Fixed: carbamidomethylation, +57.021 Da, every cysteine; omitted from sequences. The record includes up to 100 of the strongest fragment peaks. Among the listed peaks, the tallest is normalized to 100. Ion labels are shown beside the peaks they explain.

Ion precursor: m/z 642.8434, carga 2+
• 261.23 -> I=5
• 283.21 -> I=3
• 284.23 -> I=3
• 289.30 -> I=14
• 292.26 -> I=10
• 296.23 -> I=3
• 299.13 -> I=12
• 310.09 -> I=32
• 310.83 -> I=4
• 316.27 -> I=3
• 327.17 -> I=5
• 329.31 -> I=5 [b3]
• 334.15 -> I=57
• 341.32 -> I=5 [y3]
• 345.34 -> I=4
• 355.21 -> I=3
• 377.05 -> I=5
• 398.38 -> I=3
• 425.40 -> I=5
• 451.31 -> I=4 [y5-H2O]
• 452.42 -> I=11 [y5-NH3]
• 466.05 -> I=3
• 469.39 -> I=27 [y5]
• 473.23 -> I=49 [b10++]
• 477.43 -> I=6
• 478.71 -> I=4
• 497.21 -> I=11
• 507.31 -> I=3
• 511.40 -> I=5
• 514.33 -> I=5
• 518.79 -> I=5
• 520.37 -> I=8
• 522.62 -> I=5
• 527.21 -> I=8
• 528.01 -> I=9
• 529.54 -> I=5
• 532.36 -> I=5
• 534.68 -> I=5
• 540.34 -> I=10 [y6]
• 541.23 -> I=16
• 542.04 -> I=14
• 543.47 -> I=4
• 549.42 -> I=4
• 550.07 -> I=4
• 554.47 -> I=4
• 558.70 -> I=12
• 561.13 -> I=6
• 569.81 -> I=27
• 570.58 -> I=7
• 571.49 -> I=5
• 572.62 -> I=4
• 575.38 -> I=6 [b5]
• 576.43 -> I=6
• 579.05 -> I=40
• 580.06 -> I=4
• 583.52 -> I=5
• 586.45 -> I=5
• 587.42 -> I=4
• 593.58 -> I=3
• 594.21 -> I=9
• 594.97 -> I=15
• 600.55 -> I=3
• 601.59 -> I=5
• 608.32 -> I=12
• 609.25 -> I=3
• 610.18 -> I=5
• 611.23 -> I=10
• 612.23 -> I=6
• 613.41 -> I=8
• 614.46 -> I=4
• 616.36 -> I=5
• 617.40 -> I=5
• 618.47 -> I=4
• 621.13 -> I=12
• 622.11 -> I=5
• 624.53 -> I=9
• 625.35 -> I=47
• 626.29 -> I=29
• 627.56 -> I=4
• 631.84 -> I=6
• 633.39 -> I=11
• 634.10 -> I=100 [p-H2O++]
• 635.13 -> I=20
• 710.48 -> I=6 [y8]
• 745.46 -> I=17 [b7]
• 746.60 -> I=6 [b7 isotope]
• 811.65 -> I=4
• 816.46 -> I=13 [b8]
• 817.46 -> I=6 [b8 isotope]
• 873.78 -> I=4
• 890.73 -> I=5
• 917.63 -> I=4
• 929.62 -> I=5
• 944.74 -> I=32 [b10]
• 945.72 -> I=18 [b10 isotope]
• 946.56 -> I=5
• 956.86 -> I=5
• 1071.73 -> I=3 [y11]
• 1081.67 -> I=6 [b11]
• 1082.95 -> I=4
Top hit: GRDFVAVAGAHGK
Certainty: 98%
Mods: none; Elemental formula: C56H89N19O16; Monoisotopic mass: 1283.6735 Da; Order taken from the database: G1-R2, F4-V5, A6-V7, G9-A10, G12-K13

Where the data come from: Sample details: organism: Homo sapiens; material: ancient dental calculus; protein fraction: insoluble (GuHCl). Proteins were proteolysed with trypsin. The fragment scans are low resolution (about ±0.5 m/z).